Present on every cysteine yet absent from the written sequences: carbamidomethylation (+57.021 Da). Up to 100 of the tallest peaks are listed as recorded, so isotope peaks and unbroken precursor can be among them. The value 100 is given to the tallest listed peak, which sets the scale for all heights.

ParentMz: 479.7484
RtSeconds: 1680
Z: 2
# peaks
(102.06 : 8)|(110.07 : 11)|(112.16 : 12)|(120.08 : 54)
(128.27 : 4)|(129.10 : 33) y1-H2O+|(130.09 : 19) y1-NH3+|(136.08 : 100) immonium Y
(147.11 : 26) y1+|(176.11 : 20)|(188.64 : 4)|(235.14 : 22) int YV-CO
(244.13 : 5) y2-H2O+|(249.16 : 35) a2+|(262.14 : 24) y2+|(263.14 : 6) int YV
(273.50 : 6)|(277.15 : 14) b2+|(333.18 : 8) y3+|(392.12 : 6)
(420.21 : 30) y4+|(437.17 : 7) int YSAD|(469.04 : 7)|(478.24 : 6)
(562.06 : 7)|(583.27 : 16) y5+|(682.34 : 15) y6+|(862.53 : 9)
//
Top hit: IYVYSADK
Estimated confidence: 99%
Elemental formula: C45H67N9O14
Monoisotopic mass: 957.4807 Da
Share of listed intensity explained: 70%
Source protein: UDP-N-acetylmuramoyl-tripeptide--D-alanyl-D-alanine ligase (murF, S6A4N8)

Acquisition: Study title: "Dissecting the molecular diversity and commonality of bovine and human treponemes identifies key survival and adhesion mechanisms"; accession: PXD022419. Recorded for this sample: organism: Treponema pedis; material: cell pellet. The peptides result from digestion with trypsin. What were the spectra measured on? Q Exactive.